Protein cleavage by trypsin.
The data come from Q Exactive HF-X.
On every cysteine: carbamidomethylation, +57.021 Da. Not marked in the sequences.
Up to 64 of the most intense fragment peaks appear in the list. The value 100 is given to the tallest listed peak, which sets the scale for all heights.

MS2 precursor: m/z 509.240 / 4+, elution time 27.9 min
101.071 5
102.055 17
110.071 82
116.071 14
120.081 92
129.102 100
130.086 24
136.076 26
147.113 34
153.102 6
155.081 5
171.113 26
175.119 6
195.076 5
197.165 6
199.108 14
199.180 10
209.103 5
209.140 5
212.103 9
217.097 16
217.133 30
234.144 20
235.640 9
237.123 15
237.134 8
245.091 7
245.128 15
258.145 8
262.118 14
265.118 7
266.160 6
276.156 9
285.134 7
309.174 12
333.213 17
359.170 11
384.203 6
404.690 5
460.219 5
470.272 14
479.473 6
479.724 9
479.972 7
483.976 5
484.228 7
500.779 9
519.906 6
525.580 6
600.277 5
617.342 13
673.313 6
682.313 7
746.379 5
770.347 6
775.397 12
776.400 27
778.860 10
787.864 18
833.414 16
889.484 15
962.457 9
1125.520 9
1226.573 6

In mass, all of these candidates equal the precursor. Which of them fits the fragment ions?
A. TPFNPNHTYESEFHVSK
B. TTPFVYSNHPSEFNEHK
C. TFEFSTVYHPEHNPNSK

Option: A; peptide: TPFNPNHTYESEFHVSK.

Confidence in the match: very strong
Matched peaks: 102.055 is E immonium, 110.071 is H immonium, 120.081 is F immonium, 129.102 is y1-18, 130.086 is y1-17, 136.076 is Y immonium, 147.113 is y1, 171.113 is a2, 199.108 is b2, 209.140 is internal-HV-28, 212.103 is internal-NP, 217.133 is internal-PF-28, 234.144 is y2, 235.640 is y4^2, 237.123 is internal-TY-28, 237.134 is internal-HV, 245.128 is internal-PF, 262.118 is internal-FN, 265.118 is internal-TY, 285.134 is internal-FH, 309.174 is y5^2, 333.213 is y3, 359.170 is internal-PFN, 384.203 is internal-FHV, 404.690 is b7^2, 460.219 is b4, 470.272 is y4, 483.976 is y16^4, 484.228 is y16^4 13C, 525.580 is y13^3, 617.342 is y5, 673.313 is y11-18^2, 682.313 is y11^2, 746.379 is y6, 778.860 is y13-18^2, 787.864 is y13^2, 833.414 is y7, 962.457 is y8, 1125.520 is y9, 1226.573 is y10